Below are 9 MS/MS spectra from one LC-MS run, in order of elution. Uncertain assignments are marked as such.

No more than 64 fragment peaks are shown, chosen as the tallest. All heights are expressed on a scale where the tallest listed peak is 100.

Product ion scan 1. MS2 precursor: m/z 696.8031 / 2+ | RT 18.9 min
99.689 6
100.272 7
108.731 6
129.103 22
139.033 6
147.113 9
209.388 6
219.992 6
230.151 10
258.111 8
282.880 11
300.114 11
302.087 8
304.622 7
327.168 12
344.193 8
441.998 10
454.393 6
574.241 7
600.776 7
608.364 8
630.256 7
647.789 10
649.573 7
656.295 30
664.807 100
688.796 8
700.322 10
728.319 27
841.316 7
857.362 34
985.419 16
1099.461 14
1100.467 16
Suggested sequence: C[+39.9949]RNNTVEQNM[+15.9949]K (favoured)
Fragment ions:
* 129.103 = y1-H2O
* 147.113 = y1
* 230.151 = y2-CH4SO
* 300.114 = b2
* 344.193 = y3-CH4SO
* 664.807 = p-CH4SO^2
* 700.322 = a6
* 728.319 = b6
* 857.362 = b7
* 985.419 = b8
* 1099.461 = b9
* 1100.467 = b9 isotope

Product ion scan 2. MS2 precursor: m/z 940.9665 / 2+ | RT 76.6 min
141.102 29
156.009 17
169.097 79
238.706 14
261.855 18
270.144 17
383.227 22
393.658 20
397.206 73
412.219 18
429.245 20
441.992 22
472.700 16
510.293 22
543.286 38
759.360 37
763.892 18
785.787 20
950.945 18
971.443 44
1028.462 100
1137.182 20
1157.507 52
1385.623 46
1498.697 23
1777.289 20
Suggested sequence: LTPAIDIEGPDTN[+0.9840]NQGPK (favoured); else LTPAIDIEGPDTNN[+0.9840]QGPK (outside chance)
These differ only in where the modification sits.
Fragment ions (top candidate):
* 141.102 = int. PA-CO
* 169.097 = int. PA
* 270.144 = int. TPA
* 383.227 = b4
* 397.206 = int. PAID
* 412.219 = y4-NH3
* 429.245 = y4
* 510.293 = int. PAIDI
* 543.286 = y5
* 759.360 = y7
* 971.443 = y9
* 1028.462 = y10
* 1157.507 = y11
* 1385.623 = y13
* 1498.697 = y14

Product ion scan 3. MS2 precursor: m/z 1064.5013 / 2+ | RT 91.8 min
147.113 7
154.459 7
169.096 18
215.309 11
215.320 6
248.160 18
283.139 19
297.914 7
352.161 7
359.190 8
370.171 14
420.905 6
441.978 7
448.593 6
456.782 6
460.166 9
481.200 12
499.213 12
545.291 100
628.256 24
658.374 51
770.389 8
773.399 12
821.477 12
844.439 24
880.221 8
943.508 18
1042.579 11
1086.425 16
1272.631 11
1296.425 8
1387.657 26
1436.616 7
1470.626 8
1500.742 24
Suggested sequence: PANSEELDDDVVADLPAETK (secure)
Mods: none
Calculated monoisotopic mass: 2126.9855 Da
Share of listed intensity explained: 82%
Residues whose order the peaks leave open: P1-A2, P16-E18
Fragment ions:
* 147.113 = y1
* 169.096 = b2
* 248.160 = y2
* 283.139 = b3
* 352.161 = b4-H2O
* 359.190 = y3-H2O
* 370.171 = b4
* 460.166 = int. NSEE
* 481.200 = b5-H2O
* 499.213 = b5
* 545.291 = y5
* 628.256 = b6
* 658.374 = y6
* 773.399 = y7
* 844.439 = y8
* 943.508 = y9
* 1042.579 = y10
* 1086.425 = b10
* 1272.631 = y12
* 1387.657 = y13
* 1470.626 = b14
* 1500.742 = y14

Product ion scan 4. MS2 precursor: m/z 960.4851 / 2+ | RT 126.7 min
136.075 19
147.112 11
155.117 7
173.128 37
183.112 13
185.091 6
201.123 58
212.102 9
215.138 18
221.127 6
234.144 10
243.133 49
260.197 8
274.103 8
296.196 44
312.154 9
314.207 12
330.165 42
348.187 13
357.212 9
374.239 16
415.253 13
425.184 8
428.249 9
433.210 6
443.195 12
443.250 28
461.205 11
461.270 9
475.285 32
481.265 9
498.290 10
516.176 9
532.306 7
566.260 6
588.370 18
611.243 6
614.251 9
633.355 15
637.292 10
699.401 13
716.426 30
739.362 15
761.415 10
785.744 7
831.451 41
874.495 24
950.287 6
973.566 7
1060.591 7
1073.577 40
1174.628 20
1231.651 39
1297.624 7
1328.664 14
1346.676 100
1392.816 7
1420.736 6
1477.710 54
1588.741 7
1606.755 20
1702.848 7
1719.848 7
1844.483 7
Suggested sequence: ISIEMN[+0.9840]GTLEDQLTNLK (secure)
Mods: deamidation on N6
Calculated monoisotopic mass: 1918.9558 Da
Share of listed intensity explained: 74%
Residues whose order the peaks leave open: I1-S2, L9-E10
Fragment ions:
* 147.112 = y1
* 173.128 = a2
* 183.112 = b2-H2O
* 201.123 = b2
* 215.138 = int. TL
* 243.133 = int. IE
* 260.197 = y2
* 274.103 = int. N[+0.9840]GT
* 296.196 = b3-H2O
* 312.154 = int. SIE-H2O
* 314.207 = b3
* 330.165 = int. SIE
* 357.212 = y3-NH3
* 374.239 = y3
* 415.253 = a4
* 443.250 = b4
* 461.205 = int. SIEM
* 475.285 = y4
* 588.370 = y5
* 699.401 = y6-NH3
* 716.426 = y6
* 739.362 = y13^2
* 831.451 = y7
* 1073.577 = y9
* 1174.628 = y10
* 1231.651 = y11
* 1328.664 = y12-H2O
* 1346.676 = y12
* 1477.710 = y13
* 1588.741 = y14-H2O
* 1606.755 = y14
* 1719.848 = y15

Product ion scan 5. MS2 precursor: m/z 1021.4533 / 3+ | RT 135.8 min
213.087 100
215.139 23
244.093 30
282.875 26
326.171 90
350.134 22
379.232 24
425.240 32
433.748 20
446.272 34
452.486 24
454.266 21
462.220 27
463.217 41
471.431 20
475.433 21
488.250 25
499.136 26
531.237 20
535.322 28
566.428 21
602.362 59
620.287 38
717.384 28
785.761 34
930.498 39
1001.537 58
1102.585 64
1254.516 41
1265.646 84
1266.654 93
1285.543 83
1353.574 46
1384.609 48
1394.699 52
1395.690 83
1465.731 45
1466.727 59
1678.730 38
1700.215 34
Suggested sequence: APIATVEEEDDDVPDLVENFDEASKDEA (probable)
Mods: none
Calculated monoisotopic mass: 3061.3411 Da
Share of listed intensity explained: 30%
Residues whose order the peaks leave open: A1-T5, V6-D12, P14-L16, E18-E22, A23-S24, K25-A28
Fragment ions:
* 326.171 = int. PDL
* 425.240 = int. VPDL
* 454.266 = b5
* 462.220 = y4
* 531.237 = y5-H2O
* 535.322 = b6-H2O
* 620.287 = y6
* 1254.516 = y11
* 1285.543 = b12
* 1353.574 = y12
* 1384.609 = b13
* 1678.730 = y15

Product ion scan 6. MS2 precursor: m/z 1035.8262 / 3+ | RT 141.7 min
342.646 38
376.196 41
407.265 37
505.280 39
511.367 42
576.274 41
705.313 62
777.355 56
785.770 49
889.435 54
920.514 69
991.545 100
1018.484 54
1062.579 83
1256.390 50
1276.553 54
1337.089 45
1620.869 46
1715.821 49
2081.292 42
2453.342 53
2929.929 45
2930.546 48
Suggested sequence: SLETEAENLRVQTQDLEEELAEAENSR picked at isotope +2 (outside chance); else SLETEAEN[+0.9840]LRVQTQDLEEELAEAENSR picked at isotope +1 (outside chance); else SLETEAENLRVQTQ[+0.9840]DLEEELAEAENSR picked at isotope +1 (outside chance); else SLETEAENLRVQ[+0.9840]TQDLEEELAEAENSR picked at isotope +1 (outside chance)
A deamidated peptide is hard to tell from a heavier isotope of the unmodified one.
Fragment ions (top candidate):
* 376.196 = y3
* 576.274 = y5
* 705.313 = y6
* 889.435 = y8
* 1018.484 = y9
* 1276.553 = y11

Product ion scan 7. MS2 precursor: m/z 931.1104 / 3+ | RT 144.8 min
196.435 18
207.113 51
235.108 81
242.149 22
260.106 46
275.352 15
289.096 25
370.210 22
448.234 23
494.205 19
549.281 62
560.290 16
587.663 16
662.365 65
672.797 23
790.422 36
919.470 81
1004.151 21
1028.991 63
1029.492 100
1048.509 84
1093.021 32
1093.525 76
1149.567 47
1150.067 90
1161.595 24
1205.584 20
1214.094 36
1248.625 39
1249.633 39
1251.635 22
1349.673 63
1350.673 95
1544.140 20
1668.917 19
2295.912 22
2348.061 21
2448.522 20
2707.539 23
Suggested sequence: unidentified

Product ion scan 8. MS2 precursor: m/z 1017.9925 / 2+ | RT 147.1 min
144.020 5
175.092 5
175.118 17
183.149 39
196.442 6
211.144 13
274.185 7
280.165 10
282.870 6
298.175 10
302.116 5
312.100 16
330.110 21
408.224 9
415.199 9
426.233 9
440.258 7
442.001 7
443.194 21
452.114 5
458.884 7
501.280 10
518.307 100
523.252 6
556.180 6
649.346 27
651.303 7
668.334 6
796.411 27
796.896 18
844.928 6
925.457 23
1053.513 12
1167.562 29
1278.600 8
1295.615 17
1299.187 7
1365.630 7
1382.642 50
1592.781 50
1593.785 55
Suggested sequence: none found

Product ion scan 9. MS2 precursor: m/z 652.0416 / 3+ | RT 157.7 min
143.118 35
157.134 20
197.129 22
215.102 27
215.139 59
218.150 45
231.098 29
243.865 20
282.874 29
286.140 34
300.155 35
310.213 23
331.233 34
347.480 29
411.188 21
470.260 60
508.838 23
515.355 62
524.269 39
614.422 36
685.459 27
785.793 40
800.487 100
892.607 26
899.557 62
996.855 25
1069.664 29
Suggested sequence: ELADLLTEAVVDAVLAIAK (probable)
Mods: none
Calculated monoisotopic mass: 1953.1034 Da
Share of listed intensity explained: 65%
Residues whose order the peaks leave open: E1-E8, A9-V10, L15-A16, A18-K19
Fragment ions:
* 215.102 = int. VD
* 215.139 = a2
* 218.150 = y2
* 231.098 = int. TE
* 286.140 = int. VDA
* 300.155 = int. LAD
* 331.233 = y3
* 411.188 = b4-H2O
* 515.355 = y5
* 524.269 = b5-H2O
* 614.422 = y6
* 685.459 = y7
* 800.487 = y8
* 899.557 = y9
* 1069.664 = y11

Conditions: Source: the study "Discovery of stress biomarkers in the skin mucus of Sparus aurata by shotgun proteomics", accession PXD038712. This one is from Sparus aurata. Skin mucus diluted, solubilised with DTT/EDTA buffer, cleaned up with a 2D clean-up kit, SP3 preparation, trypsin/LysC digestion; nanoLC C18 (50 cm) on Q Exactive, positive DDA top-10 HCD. Experimental condition: material: skin mucus; treatment: hypoxia. Proteins were cut into peptides with trypsin. What were the spectra measured on? Q Exactive.